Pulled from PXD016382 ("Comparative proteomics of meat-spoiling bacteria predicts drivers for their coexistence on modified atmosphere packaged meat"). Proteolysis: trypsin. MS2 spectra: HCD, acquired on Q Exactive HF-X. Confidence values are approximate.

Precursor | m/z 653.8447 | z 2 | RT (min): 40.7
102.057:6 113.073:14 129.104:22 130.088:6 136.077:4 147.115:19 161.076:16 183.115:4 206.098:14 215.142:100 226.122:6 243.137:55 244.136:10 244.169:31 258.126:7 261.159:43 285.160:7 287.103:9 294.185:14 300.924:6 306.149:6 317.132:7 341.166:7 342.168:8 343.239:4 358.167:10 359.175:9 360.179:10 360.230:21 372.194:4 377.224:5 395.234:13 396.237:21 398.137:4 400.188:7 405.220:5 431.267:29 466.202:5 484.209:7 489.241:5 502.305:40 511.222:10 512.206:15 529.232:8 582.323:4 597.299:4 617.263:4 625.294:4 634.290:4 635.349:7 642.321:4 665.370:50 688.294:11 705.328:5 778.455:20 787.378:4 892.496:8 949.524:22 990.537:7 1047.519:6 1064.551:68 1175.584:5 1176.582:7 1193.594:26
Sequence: IEDGNLYAAVNK
Est. probability: 99%
Mods: none; Calculated monoisotopic mass: 1305.6565 Da; Error: +14.0 ppm; Matched intensity: 71%; Backbone bonds with an ion: 11 of 11; Protein: Uncharacterized protein (KIJ12_01790, A0A9Q3SWK7); Protein positions: 28-39; Organism: Leuconostoc gasicomitatum
Explained peaks: y1 = 147.115 | y2 = 261.159 | y3 = 360.230 | y4 = 431.267 | y5 = 502.305 | y6 = 665.370 | y7 = 778.455 | y8 = 892.496 | y9 = 949.524 | y10 = 1064.551 | y11 = 1193.594 | y11²⁺ = 597.299 | b2 = 243.137 | b3 = 358.167 | b5 = 529.232 | b6 = 642.321 | y1-H2O = 129.104 | y1-NH3 = 130.088 | y2-NH3 = 244.136 | y10-NH3 = 1047.519 | y11-H2O = 1175.584 | b5-H2O = 511.222 | b5-NH3 = 512.206 | b6-NH3 = 625.294 | b7-H2O = 787.378 | a2 = 215.142 | internal-GNL = 285.160 | internal-DGN = 287.103 | internal-YAA = 306.149 | internal-DGNL = 400.188 | internal-YAAV = 405.220 | immonium E = 102.057 | immonium Y = 136.077 | y11-H2O+i = 1176.582